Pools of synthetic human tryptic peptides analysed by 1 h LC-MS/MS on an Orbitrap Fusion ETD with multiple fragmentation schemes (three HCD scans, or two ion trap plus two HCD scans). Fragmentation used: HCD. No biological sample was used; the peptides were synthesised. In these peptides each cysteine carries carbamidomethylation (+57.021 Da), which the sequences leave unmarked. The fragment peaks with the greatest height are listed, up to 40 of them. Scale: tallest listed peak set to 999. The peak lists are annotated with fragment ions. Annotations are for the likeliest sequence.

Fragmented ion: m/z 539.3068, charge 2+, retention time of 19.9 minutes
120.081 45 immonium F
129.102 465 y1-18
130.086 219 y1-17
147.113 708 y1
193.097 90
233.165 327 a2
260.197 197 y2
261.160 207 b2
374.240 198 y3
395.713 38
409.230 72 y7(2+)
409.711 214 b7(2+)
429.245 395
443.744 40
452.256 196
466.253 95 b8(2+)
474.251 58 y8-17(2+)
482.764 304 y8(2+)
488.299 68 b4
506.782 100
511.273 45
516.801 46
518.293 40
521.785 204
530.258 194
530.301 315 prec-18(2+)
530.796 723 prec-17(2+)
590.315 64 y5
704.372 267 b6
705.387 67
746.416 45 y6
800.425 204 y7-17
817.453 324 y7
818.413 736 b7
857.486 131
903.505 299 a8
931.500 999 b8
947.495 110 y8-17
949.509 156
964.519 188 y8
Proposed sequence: IFARSENLK
Certainty: very strong
Chemical formula: C48H80N14O14; Matched intensity: 81%; Backbone bonds with an ion: 7 of 8; Stretches of unproven order: S5-E6